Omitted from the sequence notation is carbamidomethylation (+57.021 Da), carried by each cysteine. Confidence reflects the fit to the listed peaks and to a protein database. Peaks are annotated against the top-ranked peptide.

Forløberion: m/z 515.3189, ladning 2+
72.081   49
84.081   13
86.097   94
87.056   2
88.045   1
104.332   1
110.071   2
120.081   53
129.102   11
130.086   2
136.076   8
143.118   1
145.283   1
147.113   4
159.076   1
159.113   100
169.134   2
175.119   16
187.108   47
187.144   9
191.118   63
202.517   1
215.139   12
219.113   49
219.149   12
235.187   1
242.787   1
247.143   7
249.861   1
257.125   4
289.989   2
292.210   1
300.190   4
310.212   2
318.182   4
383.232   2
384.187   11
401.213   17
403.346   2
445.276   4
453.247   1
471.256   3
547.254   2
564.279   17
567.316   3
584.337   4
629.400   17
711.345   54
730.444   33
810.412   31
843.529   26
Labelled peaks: y1 +K = 147.113, y4 +NAL = 445.276, y6 +LA = 629.400, y7 +T = 730.444, y8 +I = 843.529, b2 +SV = 187.108, b3 +I = 300.190, y1-H2O = 129.102, y1-NH3 = 130.086, b4-H2O = 383.232, a2 = 159.113, int IT-CO = 187.144, int IT = 215.139, int ANA = 257.125, imm(V) = 72.081, imm(K-NH3) = 84.081, imm(L/I) = 86.097, imm(N) = 87.056
Peptide call: SVITLANALK 0.99
Matched intensity: 53% | Cleavages seen: 5 of 9 | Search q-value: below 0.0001 | Protein: DNA double-strand break repair protein Mre11 (mre11, A0A060HH86) | Organism: Nitrososphaera viennensis | Measured neutral mass: 1028.623 Da | Residues whose order the peaks leave open: S1-V2, L5-A6, N7-L9

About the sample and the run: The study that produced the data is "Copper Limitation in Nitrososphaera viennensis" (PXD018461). The sample under study is from Nitrososphaera viennensis EN76. Recorded for this sample: strain: EN76; material: cells; treatment: copper limitation (TETA chelator); time: 13 days; extract: TRIzol protein extract. The peptides come from proteins digested with trypsin. The instrument used was Q Exactive Plus. Note that fragments of known charge are reported as if singly charged.